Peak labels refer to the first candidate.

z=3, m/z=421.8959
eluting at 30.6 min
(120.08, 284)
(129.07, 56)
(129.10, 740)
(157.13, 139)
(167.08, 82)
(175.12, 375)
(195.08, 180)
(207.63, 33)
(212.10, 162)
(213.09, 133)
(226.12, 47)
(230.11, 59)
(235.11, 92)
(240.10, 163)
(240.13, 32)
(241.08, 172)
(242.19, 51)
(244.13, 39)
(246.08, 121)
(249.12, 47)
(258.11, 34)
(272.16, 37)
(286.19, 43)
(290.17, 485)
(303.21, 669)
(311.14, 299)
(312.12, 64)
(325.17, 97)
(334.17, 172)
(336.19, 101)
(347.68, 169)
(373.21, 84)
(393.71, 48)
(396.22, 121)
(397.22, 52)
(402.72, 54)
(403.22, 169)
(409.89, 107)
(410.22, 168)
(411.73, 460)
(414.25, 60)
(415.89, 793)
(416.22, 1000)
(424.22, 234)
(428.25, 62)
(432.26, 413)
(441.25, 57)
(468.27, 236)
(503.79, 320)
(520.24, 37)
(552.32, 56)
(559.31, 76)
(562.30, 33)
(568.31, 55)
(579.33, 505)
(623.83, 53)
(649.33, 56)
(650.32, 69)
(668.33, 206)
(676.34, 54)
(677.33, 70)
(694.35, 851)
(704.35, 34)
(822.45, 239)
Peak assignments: immonium F = 120.08, y1+ = 175.12, y3-H2O++ = 207.63, a2+ = 230.11, b2-H2O+ = 240.10, b2-NH3+ = 241.08, internal LK = 242.19, internal KD = 244.13, b2+ = 258.11, y2-NH3+ = 286.19, y4++ = 290.17, y2+ = 303.21, b3-H2O+ = 311.14, b3-NH3+ = 312.12, b6-H2O++ = 334.17, y8+++ = 336.19, y5++ = 347.68, y6-H2O++ = 402.72, y6-NH3++ = 403.22, y6++ = 411.73, y3-H2O+ = 414.25, prec-H2O+++ = 415.89, prec-NH3+++ = 416.22, b4-H2O+ = 424.22, internal ALKD = 428.25, y3+ = 432.26, y7++ = 468.27, y8++ = 503.79, internal KDFE = 520.24, b5-H2O+ = 552.32, y9-H2O++ = 559.31, y4-NH3+ = 562.30, y9++ = 568.31, y4+ = 579.33, b6-NH3+ = 668.33, y5-H2O+ = 676.34, y5-NH3+ = 677.33, y5+ = 694.35, y6+ = 822.45
Peptide call: QEALKDFEKR (firm, 99%)
Formula: C55H90N16O18
Calculated monoisotopic mass: 1262.6619 Da
Mass error: +3.1 ppm
Intensity explained: 77%
Protein match: Serine/threonine-protein phosphatase 4 regulatory subunit 2 (PPP4R2, Q9NY27)
Location: 7-16
Neutral mass: 1262.666 Da
Order not fixed by the main ion series: none

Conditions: The sample derives from Homo sapiens. Fragmentation type: HCD.